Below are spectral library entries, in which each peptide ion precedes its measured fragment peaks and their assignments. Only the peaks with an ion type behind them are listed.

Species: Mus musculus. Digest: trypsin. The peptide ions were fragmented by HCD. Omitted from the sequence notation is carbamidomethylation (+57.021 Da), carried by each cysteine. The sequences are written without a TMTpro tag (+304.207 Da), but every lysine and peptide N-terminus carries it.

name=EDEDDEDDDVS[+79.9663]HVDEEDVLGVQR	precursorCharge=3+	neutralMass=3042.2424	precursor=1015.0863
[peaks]
1) mz: 110.071; y: 56; ion: Imm-H
2) mz: 175.118; y: 33; ion: y1+
3) mz: 303.176; y: 28; ion: y2+
4) mz: 434.256; y: 39; ion: b1+
5) mz: 459.266; y: 34; ion: y4+
6) mz: 549.283; y: 43; ion: b2+
7) mz: 572.350; y: 31; ion: y5+
8) mz: 671.419; y: 100; ion: y6+
9) mz: 678.323; y: 34; ion: b3+
10) mz: 786.443; y: 42; ion: y7+
11) mz: 793.350; y: 27; ion: b4+
12) mz: 908.379; y: 32; ion: b5+
13) mz: 909.382; y: 34; ion: b5+ M+1
14) mz: 1044.529; y: 59; ion: y9+
15) mz: 1159.556; y: 100; ion: y10+
16) mz: 1258.625; y: 51; ion: y11+
17) mz: 1259.628; y: 68; ion: y11+ M+1
18) mz: 1382.498; y: 41; ion: b9+
END
Conf.: 99%